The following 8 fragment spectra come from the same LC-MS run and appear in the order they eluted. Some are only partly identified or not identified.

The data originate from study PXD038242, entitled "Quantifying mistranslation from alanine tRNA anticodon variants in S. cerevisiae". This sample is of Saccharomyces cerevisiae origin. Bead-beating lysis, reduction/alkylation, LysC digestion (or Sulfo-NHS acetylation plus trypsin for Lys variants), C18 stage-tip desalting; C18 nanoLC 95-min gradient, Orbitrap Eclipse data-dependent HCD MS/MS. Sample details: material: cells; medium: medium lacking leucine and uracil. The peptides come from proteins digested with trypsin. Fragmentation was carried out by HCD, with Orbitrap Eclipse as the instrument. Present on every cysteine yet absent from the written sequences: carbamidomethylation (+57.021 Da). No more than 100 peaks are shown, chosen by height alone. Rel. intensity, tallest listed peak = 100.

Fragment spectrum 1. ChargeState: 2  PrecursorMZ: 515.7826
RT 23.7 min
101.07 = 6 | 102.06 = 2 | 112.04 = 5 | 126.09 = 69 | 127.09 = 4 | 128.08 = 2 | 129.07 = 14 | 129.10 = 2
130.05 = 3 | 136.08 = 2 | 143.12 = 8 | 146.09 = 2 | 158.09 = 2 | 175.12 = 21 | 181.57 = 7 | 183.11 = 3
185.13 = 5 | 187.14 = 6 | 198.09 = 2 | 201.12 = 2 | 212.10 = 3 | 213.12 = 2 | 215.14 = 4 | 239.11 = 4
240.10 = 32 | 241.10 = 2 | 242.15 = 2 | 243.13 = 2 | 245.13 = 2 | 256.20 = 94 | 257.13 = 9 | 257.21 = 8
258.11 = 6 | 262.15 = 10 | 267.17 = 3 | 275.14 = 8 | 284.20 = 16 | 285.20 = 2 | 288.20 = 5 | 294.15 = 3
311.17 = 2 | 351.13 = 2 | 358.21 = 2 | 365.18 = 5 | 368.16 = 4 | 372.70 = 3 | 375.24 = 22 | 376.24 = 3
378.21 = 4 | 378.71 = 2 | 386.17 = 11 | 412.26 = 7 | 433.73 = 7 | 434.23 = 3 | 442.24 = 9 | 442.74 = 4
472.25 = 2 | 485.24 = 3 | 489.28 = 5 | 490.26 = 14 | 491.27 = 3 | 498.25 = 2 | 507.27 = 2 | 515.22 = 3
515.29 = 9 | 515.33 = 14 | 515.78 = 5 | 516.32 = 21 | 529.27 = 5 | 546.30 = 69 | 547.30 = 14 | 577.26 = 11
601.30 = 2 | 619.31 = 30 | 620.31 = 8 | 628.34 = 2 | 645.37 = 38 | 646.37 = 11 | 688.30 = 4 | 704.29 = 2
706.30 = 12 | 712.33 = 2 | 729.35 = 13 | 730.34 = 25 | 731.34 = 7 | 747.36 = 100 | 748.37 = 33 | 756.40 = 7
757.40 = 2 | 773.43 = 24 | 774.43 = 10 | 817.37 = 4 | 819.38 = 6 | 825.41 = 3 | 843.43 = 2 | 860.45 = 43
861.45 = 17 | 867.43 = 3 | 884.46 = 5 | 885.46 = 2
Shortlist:
- K(ac)LQEDLSR - near certain
Precursor mass error: +5.0 ppm | Protein's organism: Saccharomyces cerevisiae | Order taken from the database: none
Peak annotations: 101.07 imm. Q, 102.06 imm. E, 126.09 imm. K(ac)-NH3, 127.09 imm. K(ac)-NH3 M+1, 143.12 a(1), 158.09 y(1)-NH3, 175.12 y(1), 183.11 internal LS-H2O, 201.12 internal LS, 240.10 internal QE-H2O, 241.10 internal QE-H2O M+1, 242.15 internal LQ, 245.13 y(2)-NH3, 256.20 a(2), 257.21 a(2) M+1, 258.11 internal QE, 262.15 y(2), 267.17 b(2)-NH3, 284.20 b(2), 285.20 b(2) M+1, 358.21 y(3)-NH3, 365.18 y(6)-H2O(2+), 375.24 y(3), 376.24 y(3) M+1, 412.26 b(3), 472.25 y(4)-H2O, 490.26 y(4), 491.27 y(4) M+1, 507.27 p-NH3(2+), 515.78 p(2+), 601.30 y(5)-H2O, 619.31 y(5), 620.31 y(5) M+1, 729.35 y(6)-H2O, 730.34 y(6)-NH3, 731.34 y(6)-NH3 M+1, 747.36 y(6), 748.37 y(6) M+1, 843.43 y(7)-NH3, 860.45 y(7), 861.45 y(7) M+1

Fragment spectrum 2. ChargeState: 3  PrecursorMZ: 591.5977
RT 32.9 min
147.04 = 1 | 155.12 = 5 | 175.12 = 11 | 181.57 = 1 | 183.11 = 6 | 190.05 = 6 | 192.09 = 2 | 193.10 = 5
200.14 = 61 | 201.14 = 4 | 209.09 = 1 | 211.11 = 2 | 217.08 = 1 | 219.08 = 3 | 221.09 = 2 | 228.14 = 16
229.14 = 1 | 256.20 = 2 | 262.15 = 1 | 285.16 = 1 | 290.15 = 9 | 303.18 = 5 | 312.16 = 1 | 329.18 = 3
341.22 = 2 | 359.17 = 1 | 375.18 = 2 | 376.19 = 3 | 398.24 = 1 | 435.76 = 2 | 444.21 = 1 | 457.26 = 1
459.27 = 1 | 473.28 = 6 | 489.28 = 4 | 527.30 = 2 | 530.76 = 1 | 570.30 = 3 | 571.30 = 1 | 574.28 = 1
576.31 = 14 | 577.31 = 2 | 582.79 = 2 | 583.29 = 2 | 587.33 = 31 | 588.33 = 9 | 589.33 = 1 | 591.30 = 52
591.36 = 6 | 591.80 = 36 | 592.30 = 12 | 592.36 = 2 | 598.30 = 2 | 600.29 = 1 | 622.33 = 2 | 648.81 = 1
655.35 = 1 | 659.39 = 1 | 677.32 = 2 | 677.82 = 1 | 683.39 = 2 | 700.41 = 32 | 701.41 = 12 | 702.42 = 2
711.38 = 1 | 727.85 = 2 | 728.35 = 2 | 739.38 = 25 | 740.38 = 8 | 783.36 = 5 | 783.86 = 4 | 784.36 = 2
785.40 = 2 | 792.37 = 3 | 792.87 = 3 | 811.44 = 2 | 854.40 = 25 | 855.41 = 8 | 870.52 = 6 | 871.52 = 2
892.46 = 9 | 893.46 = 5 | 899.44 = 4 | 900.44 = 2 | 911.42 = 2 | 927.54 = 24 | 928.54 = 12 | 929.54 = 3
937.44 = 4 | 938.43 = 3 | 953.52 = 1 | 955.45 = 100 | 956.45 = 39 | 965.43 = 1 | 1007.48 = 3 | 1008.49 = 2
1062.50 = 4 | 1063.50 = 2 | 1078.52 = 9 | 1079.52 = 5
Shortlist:
- (ac)-M(ox)ETGPHYNYYK(ac)NR - very likely
Precursor mass error: +5.0 ppm | Protein's organism: Saccharomyces cerevisiae | Order taken from the database: K11-N12
Peak annotations: 175.12 y(1), 190.05 b(1), 459.27 y(3), 600.29 y(8)(2+), 622.33 y(4), 648.81 y(9)(2+), 677.32 y(10)(2+), 677.82 y(10)(2+) M+1, 727.85 y(11)(2+), 728.35 y(11)(2+) M+1, 783.36 y(12)-H2O(2+), 783.86 y(12)-H2O(2+) M+1, 784.36 y(12)-H2O(2+) M+2, 785.40 y(5), 792.37 y(12)(2+), 792.87 y(12)(2+) M+1, 899.44 y(6), 900.44 y(6) M+1, 1062.50 y(7), 1063.50 y(7) M+1

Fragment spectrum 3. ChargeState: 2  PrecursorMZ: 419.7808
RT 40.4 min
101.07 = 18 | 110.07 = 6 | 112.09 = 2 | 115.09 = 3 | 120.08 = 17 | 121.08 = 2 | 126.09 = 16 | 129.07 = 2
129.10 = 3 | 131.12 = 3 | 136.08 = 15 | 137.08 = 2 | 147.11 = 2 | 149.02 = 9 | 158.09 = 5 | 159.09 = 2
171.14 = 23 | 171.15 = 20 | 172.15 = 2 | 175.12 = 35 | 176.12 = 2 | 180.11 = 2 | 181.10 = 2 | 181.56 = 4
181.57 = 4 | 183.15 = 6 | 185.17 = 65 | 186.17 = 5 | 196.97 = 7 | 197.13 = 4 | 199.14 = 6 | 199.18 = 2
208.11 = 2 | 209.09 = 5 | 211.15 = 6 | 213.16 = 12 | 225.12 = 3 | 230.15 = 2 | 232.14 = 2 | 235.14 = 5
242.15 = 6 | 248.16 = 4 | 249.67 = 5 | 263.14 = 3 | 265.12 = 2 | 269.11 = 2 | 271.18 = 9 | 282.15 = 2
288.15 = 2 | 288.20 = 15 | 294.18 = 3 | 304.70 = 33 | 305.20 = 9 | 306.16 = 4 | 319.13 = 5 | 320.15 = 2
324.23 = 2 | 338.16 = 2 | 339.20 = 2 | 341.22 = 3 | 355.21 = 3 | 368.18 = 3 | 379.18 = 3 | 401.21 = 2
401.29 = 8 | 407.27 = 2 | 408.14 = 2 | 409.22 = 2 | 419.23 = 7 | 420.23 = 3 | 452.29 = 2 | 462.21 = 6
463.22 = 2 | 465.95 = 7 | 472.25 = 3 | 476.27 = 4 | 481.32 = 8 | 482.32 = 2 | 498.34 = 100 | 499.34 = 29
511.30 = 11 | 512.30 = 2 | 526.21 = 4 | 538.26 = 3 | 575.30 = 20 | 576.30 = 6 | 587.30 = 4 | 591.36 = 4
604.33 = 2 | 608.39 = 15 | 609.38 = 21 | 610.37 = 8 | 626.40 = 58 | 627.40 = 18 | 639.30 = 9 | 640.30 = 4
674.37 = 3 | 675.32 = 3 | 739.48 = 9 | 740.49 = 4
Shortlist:
- VIQPILR - near certain
Precursor mass error: +4.1 ppm | Protein's organism: Saccharomyces cerevisiae | Order taken from the database: none
Peak annotations: 101.07 imm. Q, 112.09 imm. R-NH3, 158.09 y(1)-NH3, 175.12 y(1), 176.12 y(1) M+1, 183.15 internal PI-CO, 185.17 a(2), 186.17 a(2) M+1, 211.15 internal PI, 213.16 b(2), 242.15 internal IQ, 249.67 y(4)(2+), 271.18 y(2)-NH3, 288.20 y(2), 324.23 internal PIL, 339.20 internal IQP, 341.22 b(3), 401.29 y(3), 452.29 internal IQPI, 481.32 y(4)-NH3, 482.32 y(4)-NH3 M+1, 498.34 y(4), 499.34 y(4) M+1, 609.38 y(5)-NH3, 626.40 y(5), 627.40 y(5) M+1, 739.48 y(6), 740.49 y(6) M+1

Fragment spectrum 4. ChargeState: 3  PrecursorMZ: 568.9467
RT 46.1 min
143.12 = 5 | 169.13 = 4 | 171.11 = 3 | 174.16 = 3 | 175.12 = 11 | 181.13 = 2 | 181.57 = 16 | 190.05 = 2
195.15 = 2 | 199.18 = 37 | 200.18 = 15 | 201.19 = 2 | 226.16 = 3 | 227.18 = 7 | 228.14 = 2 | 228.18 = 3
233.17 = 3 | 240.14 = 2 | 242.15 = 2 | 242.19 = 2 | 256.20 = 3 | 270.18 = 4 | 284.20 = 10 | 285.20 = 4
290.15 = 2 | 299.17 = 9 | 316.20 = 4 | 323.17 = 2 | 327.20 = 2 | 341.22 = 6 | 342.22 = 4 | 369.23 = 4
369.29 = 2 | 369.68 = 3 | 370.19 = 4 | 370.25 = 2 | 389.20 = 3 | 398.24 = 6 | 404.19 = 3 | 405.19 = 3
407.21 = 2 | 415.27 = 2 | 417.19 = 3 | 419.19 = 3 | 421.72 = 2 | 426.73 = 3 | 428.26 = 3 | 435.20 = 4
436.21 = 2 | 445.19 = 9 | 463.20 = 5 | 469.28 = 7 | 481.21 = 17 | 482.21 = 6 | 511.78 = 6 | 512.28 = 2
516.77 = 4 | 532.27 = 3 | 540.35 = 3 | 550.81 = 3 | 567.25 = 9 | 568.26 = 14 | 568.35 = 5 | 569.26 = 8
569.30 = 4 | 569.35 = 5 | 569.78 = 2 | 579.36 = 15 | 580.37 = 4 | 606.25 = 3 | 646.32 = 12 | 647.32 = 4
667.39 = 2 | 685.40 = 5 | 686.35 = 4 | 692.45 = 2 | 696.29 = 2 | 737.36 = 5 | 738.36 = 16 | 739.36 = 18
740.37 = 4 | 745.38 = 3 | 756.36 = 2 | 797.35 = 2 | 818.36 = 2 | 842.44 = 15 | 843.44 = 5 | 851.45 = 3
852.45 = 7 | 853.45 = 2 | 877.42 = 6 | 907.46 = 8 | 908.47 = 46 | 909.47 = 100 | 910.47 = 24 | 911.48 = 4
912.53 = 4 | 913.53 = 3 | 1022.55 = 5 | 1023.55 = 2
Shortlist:
- TDNQFSK(ac)PVNIEDR - very likely
Precursor mass error: +4.0 ppm | Protein's organism: Saccharomyces cerevisiae | Order taken from the database: T1-F5, S6-K7
Peak annotations: 143.12 imm. K(ac), 175.12 y(1), 290.15 y(2), 419.19 y(3), 421.72 y(7)(2+), 532.27 y(4), 606.25 b(5), 646.32 y(5), 647.32 y(5) M+1, 745.38 y(6), 842.44 y(7), 843.44 y(7) M+1

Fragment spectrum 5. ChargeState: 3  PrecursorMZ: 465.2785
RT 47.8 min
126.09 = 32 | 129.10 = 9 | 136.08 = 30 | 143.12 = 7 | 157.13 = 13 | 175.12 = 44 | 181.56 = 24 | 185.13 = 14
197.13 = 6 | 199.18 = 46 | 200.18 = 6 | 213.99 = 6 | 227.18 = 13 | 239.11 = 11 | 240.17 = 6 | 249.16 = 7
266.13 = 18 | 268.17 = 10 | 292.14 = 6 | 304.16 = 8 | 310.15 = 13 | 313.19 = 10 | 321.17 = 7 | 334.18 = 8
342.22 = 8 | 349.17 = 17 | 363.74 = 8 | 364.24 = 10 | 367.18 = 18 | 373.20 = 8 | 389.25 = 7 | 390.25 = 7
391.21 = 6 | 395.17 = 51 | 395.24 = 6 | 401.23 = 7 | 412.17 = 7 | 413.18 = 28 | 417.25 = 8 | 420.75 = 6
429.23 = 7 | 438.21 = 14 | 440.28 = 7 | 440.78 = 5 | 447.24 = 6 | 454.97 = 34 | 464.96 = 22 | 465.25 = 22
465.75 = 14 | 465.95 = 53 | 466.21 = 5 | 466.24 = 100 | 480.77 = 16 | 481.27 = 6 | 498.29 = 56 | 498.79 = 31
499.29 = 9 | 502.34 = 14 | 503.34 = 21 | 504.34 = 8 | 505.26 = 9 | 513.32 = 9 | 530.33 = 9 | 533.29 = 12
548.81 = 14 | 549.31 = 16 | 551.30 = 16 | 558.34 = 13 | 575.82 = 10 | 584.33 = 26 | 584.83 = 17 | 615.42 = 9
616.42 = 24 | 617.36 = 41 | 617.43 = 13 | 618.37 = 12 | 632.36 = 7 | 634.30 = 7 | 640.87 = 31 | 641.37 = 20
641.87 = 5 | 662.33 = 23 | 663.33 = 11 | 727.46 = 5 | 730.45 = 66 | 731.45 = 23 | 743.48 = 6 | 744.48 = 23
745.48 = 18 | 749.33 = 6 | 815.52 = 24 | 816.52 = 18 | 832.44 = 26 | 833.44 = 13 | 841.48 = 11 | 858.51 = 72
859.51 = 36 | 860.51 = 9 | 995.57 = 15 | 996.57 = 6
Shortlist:
- ILATHQLSLIER - near certain
Precursor mass error: +3.4 ppm | Protein's organism: Saccharomyces cerevisiae | Order taken from the database: none
Peak annotations: 175.12 y(1), 199.18 a(2), 200.18 a(2) M+1, 227.18 b(2), 292.14 internal ATH-H2O, 304.16 y(2), 310.15 internal ATH, 349.17 internal THQ-H2O, 367.18 internal THQ, 417.25 y(3), 420.75 y(7)-H2O(2+), 438.21 internal ATHQ, 466.24 internal HQLS, 498.29 y(8)(2+), 498.79 y(8)(2+) M+1, 499.29 y(8)(2+) M+2, 530.33 y(4), 548.81 y(9)(2+), 549.31 y(9)(2+) M+1, 575.82 y(10)-NH3(2+), 584.33 y(10)(2+), 584.83 y(10)(2+) M+1, 617.36 y(5), 618.37 y(5) M+1, 632.36 y(11)-NH3(2+), 640.87 y(11)(2+), 641.37 y(11)(2+) M+1, 641.87 y(11)(2+) M+2, 730.45 y(6), 731.45 y(6) M+1, 841.48 y(7)-NH3, 858.51 y(7), 859.51 y(7) M+1, 860.51 y(7) M+2, 995.57 y(8), 996.57 y(8) M+1

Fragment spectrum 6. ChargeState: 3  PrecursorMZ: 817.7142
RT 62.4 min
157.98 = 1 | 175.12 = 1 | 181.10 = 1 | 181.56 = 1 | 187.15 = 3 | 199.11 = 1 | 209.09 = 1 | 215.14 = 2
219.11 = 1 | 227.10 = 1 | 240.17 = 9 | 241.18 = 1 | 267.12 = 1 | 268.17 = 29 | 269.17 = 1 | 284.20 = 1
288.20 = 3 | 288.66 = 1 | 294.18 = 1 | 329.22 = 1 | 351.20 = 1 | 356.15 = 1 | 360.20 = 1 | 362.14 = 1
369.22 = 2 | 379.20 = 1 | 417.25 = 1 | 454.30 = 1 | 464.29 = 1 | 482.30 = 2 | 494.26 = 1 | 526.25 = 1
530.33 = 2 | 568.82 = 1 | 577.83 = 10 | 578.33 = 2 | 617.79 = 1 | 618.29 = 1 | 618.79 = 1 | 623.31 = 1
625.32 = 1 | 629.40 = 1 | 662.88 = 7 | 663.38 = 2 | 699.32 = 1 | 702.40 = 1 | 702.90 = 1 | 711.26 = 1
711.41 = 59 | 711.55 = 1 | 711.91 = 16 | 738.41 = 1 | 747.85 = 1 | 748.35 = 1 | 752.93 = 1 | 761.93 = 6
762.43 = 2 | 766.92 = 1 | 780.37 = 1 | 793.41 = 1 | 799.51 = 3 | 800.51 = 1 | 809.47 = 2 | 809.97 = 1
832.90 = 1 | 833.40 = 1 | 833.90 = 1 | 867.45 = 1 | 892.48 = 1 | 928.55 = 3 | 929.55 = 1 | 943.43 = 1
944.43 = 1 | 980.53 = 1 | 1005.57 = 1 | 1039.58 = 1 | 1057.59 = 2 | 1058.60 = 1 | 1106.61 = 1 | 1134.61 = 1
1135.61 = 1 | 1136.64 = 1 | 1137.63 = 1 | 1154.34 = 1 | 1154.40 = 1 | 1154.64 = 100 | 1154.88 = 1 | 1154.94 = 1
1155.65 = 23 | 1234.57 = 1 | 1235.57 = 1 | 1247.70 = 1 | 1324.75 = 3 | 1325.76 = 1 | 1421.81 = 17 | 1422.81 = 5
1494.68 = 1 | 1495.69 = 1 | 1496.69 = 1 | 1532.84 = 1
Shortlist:
- YMDTYLK(ac)PYPGHYFTGDGAGR - long shot
- (ac)-YMDTYLKPYPGHYFTGDGAGR - long shot
The peaks do not settle the modification site.
Peak annotations under the best match: 175.12 y(1), 267.12 a(2), 360.20 y(4), 617.79 y(12)(2+), 618.29 y(12)(2+) M+1, 618.79 y(12)(2+) M+2, 699.32 y(13)(2+), 747.85 y(14)(2+), 748.35 y(14)(2+) M+1, 780.37 y(8), 832.90 y(15)(2+), 833.40 y(15)(2+) M+1, 833.90 y(15)(2+) M+2, 943.43 y(9), 944.43 y(9) M+1, 1234.57 y(12), 1235.57 y(12) M+1, 1494.68 y(14), 1495.69 y(14) M+1, 1496.69 y(14) M+2

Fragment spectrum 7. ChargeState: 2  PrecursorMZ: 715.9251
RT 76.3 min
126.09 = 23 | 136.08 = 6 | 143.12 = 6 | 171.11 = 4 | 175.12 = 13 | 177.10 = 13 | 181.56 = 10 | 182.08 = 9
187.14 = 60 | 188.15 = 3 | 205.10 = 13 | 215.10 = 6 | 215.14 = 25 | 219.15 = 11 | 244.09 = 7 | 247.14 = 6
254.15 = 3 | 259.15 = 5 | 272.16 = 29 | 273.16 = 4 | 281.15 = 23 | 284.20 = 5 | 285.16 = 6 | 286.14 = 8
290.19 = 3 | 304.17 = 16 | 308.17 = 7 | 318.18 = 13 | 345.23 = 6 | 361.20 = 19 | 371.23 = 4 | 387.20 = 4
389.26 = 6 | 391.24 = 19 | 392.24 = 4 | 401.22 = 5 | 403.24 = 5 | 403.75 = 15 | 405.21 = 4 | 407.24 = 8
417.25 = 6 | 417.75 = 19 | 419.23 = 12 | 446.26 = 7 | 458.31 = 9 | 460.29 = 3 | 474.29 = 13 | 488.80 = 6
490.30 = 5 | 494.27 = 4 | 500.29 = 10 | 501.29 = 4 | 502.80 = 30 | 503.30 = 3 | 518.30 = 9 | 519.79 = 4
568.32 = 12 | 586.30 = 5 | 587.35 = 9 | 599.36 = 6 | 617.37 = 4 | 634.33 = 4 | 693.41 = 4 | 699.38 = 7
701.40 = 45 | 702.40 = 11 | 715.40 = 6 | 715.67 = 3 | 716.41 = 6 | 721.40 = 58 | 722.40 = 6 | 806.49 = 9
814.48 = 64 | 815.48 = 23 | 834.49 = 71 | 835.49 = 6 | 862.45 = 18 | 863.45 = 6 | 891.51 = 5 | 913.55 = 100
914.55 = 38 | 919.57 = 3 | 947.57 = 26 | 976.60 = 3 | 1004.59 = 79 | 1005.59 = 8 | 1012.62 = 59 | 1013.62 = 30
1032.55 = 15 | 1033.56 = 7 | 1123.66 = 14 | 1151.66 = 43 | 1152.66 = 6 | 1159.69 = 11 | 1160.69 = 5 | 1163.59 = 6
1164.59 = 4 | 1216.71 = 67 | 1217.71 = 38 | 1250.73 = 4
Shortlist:
- TLGFVVINEIK(ac)R - near certain
Precursor mass error: +4.4 ppm | Protein's organism: Saccharomyces cerevisiae | Order taken from the database: T1-L2
Peak annotations: 126.09 imm. K(ac)-NH3, 143.12 imm. K(ac), 171.11 internal LG, 175.12 y(1), 177.10 internal GF-CO, 187.14 a(2), 188.15 a(2) M+1, 205.10 internal GF, 215.14 b(2), 219.15 internal FV-CO, 244.09 internal NE, 247.14 internal FV, 254.15 b(3)-H2O, 272.16 b(3), 273.16 b(3) M+1, 284.20 internal IK(ac), 304.17 internal GFV, 318.18 internal LGF, 345.23 y(2), 391.24 a(4), 392.24 a(4) M+1, 401.22 b(4)-H2O, 403.24 internal GFVV, 417.25 internal LGFV, 419.23 b(4), 458.31 y(3), 490.30 a(5), 500.29 b(5)-H2O, 501.29 b(5)-H2O M+1, 518.30 b(5), 587.35 y(4), 599.36 b(6)-H2O, 617.37 b(6), 701.40 y(5), 702.40 y(5) M+1, 814.48 y(6), 815.48 y(6) M+1, 913.55 y(7), 914.55 y(7) M+1, 1012.62 y(8), 1013.62 y(8) M+1, 1159.69 y(9), 1160.69 y(9) M+1, 1216.71 y(10), 1217.71 y(10) M+1

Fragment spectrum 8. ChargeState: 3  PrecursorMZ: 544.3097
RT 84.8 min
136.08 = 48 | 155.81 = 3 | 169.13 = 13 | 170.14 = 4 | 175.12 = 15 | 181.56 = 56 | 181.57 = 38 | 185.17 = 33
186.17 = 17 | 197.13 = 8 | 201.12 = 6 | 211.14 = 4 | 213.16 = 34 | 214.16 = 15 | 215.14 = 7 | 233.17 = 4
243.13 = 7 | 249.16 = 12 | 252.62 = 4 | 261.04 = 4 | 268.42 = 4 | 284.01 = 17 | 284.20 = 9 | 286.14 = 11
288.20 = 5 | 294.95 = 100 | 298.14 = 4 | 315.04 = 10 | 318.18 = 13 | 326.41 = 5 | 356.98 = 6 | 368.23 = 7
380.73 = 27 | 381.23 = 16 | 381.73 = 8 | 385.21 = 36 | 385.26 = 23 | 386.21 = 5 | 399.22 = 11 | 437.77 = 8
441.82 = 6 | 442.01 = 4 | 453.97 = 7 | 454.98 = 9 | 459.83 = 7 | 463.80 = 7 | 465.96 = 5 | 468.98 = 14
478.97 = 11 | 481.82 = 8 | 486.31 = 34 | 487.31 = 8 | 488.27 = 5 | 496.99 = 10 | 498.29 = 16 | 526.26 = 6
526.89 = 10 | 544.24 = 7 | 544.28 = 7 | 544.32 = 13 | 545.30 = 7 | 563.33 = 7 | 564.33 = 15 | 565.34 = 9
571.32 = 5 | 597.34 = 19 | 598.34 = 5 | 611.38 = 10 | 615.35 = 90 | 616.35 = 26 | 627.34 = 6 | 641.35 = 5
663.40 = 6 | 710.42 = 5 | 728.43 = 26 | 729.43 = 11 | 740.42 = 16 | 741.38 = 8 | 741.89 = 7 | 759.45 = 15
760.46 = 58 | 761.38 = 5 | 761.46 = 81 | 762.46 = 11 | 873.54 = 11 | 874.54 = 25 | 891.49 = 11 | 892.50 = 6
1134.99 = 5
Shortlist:
- VDK(ac)ILEYIETPLR - very likely
- (ac)-VDKILEYIETPLR - long shot
The peaks do not settle the modification site.
Precursor mass error: +5.8 ppm | Protein's organism: Saccharomyces cerevisiae | Order taken from the database: V1-K3
Peak annotations under the best match: 136.08 imm. Y, 175.12 y(1), 288.20 y(2), 368.23 y(3)-NH3, 385.21 b(3), 385.26 y(3), 386.21 b(3) M+1, 399.22 internal DK(ac)I, 486.31 y(4), 487.31 y(4) M+1, 498.29 b(4), 597.34 y(5)-H2O, 598.34 y(5)-H2O M+1, 611.38 b(5), 615.35 y(5), 616.35 y(5) M+1, 710.42 y(6)-H2O, 728.43 y(6), 729.43 y(6) M+1, 740.42 b(6), 891.49 y(7), 892.50 y(7) M+1